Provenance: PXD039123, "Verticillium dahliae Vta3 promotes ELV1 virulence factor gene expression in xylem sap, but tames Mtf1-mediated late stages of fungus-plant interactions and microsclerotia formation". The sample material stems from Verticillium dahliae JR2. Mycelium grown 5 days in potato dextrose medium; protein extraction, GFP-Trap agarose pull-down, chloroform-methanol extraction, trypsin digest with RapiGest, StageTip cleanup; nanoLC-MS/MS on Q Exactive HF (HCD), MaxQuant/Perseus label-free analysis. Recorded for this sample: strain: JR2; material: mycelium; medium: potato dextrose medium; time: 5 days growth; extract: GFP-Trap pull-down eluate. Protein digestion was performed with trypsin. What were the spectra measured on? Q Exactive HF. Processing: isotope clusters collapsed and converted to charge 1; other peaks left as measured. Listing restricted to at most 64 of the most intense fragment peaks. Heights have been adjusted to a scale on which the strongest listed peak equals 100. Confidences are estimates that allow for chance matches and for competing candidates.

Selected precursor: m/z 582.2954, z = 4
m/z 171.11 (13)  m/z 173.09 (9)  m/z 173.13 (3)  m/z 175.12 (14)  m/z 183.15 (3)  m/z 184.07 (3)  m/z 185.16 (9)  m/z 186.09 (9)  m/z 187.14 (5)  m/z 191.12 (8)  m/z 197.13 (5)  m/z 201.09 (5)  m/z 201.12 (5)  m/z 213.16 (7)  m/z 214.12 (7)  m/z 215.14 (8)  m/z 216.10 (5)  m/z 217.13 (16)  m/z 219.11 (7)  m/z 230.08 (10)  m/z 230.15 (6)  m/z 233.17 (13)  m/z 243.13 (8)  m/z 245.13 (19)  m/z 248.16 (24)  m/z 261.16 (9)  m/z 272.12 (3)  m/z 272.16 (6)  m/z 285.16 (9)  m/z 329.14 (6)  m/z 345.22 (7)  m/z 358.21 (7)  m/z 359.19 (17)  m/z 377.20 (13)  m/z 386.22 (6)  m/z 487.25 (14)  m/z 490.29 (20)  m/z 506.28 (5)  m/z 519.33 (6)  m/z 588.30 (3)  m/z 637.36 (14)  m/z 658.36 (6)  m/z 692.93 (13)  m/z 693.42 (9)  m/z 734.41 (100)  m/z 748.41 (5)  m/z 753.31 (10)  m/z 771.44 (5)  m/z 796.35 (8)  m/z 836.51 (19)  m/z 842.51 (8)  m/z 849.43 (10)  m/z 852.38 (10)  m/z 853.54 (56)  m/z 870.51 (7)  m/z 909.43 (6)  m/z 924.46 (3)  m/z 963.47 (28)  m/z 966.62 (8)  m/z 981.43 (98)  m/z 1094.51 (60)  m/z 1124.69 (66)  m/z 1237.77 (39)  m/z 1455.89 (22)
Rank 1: NAVEHSDVEIVAVNDPFIETK
Estimated probability: 0.99
Modified residues: none | Monoisotopic mass: 2325.1489 Da | Mass error: +1.6 ppm | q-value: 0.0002 | From protein: Glyceraldehyde-3-phosphate dehydrogenase (BJF96_g223, A0A2J8EG89) | Precursor neutral mass: 2325.152 Da | Order not shown by the fragments: N1-A2, E4-D7, V11-V13, P16-F17, T20-K21
Peak labels: 171.11 is internal-AV, 185.16 is internal-IV-CO, 186.09 is b2, 213.16 is internal-IV, 214.12 is internal-VN, 215.14 is internal-EI-CO, 217.13 is internal-PF-CO, 230.08 is internal-ND, 230.15 is y2-H2O, 233.17 is internal-FI-CO, 243.13 is internal-EI, 245.13 is internal-PF, 248.16 is y2, 261.16 is internal-FI, 285.16 is b3, 329.14 is internal-VND, 358.21 is internal-PFI, 359.19 is y3-H2O, 377.20 is y3, 487.25 is internal-PFIE, 490.29 is y4, 734.41 is y6, 753.31 is b7, 849.43 is y7, 852.38 is b8, 963.47 is y8, 981.43 is b9, 1094.51 is b10